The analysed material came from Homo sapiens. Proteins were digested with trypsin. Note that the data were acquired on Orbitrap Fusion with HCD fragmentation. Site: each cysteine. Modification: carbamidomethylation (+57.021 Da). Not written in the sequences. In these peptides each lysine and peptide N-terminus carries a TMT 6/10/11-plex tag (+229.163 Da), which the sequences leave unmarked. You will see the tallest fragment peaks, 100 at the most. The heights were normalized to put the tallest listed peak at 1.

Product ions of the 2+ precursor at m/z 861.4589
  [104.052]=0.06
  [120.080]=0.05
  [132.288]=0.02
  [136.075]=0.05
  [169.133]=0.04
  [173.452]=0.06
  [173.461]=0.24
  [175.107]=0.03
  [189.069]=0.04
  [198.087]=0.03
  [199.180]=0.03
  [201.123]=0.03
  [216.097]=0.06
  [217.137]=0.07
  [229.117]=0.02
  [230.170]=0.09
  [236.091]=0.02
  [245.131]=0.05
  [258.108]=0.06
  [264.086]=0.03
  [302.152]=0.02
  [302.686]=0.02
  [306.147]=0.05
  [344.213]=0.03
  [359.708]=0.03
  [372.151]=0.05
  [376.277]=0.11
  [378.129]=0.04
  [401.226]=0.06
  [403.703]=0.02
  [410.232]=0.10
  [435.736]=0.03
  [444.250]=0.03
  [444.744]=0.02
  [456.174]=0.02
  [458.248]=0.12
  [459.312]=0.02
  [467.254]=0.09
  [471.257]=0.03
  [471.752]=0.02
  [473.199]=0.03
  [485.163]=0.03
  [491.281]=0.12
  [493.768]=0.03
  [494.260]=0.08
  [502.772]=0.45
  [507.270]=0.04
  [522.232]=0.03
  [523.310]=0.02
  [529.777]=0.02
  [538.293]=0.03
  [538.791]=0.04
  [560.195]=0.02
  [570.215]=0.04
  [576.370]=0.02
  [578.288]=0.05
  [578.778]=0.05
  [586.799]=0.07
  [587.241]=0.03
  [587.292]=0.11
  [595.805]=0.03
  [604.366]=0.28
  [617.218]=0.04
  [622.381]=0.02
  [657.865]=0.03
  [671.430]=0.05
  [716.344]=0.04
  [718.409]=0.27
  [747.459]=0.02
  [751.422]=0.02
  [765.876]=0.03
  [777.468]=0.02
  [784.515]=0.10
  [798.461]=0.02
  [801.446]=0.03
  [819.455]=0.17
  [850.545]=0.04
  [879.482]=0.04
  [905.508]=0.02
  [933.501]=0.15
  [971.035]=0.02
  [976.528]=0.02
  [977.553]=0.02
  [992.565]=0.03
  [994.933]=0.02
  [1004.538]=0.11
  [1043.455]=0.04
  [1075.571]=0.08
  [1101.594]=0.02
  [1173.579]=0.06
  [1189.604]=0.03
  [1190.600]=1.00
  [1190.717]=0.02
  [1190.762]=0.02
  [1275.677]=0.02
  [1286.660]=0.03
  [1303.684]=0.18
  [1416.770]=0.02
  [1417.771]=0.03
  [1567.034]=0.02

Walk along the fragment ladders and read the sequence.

Precursor neutral mass is 1720.903 Da (m/z 861.4589, charge state 2+).

b ladder, read from the N-terminal end, beginning with a proton (1.007):
b1 344.213: +343.206 = N with the terminal +229.16
b2 491.281: +147.068 = F
b3 604.366: +113.085 = L/I
b4 718.409: +114.043 = N
b5 819.455: +101.046 = T
b6 933.501: +114.046 = N
b7 1004.538: +71.037 = A
b8 1075.571: +71.033 = A
b9 1190.600: +115.029 = D
b10 1303.684: +113.084 = L/I
b11 1416.770: +113.086 = L/I
(MH+ - H2O) less the final b ion: 287.13 = a gap that may be M + R, or T + W (this step gives no order)

Putting the steps together: NFLNTNAADLL[287.13]. This is not a full sequence. Leu and Ile weigh the same, so both are written L.

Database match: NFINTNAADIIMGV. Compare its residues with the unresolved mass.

287.13 Da is MGV, whose residues add up to 287.130.
Calculated mass 1720.902 Da; observed 1720.903 Da.

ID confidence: 99%
Labelled peaks:
m/z 1190.600: b9
m/z 604.366: b3
m/z 718.409: b4
m/z 1303.684: b10
m/z 819.455: b5
m/z 933.501: b6
m/z 491.281: b2
m/z 1004.538: b7
m/z 230.170: tag ion
m/z 1075.571: b8
m/z 217.137: int(IM-CO)
m/z 258.108: int(AAD)
m/z 1173.579: b9-NH3
m/z 104.052: Imm-M
m/z 216.097: int(NT)
m/z 245.131: int(IM)
m/z 120.080: Imm-F
m/z 306.147: y3
m/z 372.151: int(NAAD)
m/z 189.069: int(MG)
m/z 201.123: int(DI-CO)
m/z 344.213: b1
m/z 175.107: y2
m/z 1286.660: b10-NH3
m/z 801.446: b5-H2O
m/z 1417.771: b11 M+1
m/z 198.087: int(NT-H2O)
m/z 229.117: int(DI)
m/z 905.508: a6
m/z 1416.770: b11
m/z 302.152: int(IMG)
m/z 576.370: a3